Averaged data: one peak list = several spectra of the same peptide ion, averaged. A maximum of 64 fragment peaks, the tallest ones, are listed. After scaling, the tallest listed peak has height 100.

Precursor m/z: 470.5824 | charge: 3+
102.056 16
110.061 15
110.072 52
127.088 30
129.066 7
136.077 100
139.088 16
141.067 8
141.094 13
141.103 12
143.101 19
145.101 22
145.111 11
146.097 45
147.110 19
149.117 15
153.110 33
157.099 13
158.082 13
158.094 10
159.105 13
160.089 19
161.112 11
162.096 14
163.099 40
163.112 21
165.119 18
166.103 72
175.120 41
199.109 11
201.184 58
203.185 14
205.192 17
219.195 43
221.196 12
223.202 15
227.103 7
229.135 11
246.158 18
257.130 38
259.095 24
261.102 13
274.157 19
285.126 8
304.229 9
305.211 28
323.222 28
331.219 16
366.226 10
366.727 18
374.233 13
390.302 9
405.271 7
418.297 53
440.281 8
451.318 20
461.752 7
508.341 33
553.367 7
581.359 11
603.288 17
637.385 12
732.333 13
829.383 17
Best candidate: (itraq8)-LYPENNEAR (firm, 99%)
PTMs: an iTRAQ 8-plex tag on the N-terminus
Monoisotopic mass: 1408.7253 Da
Bonds covered: 6 of 8
Species: Escherichia coli
Peak assignments: 102.056: imm. E | 136.077: imm. Y | 158.094: y1-NH3 | 175.120: y1 | 246.158: y2 | 305.211: intact tag | 390.302: a1 | 418.297: b1 | 553.367: a2 | 581.359: b2 | 603.288: y5 | 732.333: y6 | 829.383: y7

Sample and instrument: Sample: Escherichia coli. How were the ions fragmented? By HCD.